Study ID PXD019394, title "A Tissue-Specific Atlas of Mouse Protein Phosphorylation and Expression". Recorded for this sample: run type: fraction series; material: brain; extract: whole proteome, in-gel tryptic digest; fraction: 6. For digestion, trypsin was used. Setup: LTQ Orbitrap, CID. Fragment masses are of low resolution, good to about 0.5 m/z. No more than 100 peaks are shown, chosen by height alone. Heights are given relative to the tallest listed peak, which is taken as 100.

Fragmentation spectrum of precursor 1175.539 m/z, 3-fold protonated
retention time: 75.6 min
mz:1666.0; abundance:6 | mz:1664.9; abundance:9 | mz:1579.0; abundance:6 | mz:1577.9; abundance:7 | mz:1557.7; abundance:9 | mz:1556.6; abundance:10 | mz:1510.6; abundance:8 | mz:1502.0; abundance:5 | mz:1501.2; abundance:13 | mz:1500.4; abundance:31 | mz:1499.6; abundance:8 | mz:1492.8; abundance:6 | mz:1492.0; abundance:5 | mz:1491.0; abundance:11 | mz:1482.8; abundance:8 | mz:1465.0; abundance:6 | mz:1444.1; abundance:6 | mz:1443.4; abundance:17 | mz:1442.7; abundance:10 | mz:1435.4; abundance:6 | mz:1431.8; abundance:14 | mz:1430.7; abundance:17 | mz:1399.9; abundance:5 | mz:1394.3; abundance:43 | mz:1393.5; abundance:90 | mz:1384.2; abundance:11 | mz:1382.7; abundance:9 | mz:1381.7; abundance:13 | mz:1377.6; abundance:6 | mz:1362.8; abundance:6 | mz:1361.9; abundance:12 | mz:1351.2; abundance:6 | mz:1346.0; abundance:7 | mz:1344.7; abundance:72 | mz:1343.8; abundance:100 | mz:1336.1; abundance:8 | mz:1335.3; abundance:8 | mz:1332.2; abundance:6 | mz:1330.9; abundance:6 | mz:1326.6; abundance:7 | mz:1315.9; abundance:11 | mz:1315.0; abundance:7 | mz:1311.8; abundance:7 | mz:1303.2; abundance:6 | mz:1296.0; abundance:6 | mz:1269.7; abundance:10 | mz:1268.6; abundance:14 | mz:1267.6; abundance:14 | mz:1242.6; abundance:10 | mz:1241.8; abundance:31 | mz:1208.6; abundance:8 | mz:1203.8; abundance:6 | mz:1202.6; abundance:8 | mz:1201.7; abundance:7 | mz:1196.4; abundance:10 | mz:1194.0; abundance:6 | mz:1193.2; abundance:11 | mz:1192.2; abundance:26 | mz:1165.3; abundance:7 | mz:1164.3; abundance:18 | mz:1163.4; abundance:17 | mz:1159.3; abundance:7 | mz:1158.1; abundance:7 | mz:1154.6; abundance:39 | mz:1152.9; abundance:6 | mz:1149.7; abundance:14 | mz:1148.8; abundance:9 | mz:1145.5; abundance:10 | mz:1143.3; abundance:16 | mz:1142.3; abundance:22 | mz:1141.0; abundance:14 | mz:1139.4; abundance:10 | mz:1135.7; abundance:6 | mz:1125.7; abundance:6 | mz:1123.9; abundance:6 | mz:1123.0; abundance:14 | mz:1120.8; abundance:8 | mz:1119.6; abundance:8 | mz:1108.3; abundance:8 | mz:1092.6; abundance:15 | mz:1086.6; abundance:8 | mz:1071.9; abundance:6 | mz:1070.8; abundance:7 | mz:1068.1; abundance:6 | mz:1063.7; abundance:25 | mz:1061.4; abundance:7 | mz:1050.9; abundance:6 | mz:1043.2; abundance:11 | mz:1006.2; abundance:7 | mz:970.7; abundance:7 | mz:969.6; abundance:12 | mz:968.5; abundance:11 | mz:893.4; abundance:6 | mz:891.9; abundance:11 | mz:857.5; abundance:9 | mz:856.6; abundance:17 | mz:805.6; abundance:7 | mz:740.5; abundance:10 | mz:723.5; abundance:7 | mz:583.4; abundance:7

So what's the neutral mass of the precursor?
3523.595 Da, from (m/z − 1.00728) × 3.

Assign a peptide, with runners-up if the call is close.
YSYLNVVGM[Oxidation]VGSIDNDFC[Carbamidomethyl]GTDMTIGTDSALHR (90%)

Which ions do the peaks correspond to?
y25²⁺ 1343.8, y26²⁺ 1393.5, y21-H2O²⁺ 1154.6, y23²⁺ 1241.8, y22²⁺ 1192.2, y19²⁺ 1063.7, y8 856.6, y21²⁺ 1163.4, b12-H2O 1268.6, b13-H2O 1381.7, y9 969.6, y29²⁺ 1556.6, b6 740.5, b12-H2O M+1 1269.7, y27²⁺ 1442.7, y8 M+1 857.5, y28²⁺ 1499.6, y18²⁺ 1006.2, y5 583.4, y11 1201.7, y24²⁺ 1315.0, y9 M+1 970.7, y10 1070.8

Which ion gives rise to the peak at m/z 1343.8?
The m/z 1343.8 peak is y25²⁺, meaning the last 25 residues (GMVGSIDNDFCGTDMTIGTDSALHR), charge 2+.

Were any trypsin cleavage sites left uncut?
No.

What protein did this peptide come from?
ATP-dependent 6-phosphofructokinase, platelet type (Pfkp, Q9WUA3), residues 161 to 192.

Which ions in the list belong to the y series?
y5, y8, y9, y10, y11, y18, y19, y21, y22, y23, y24, y25, y26, y27, y28 and y29.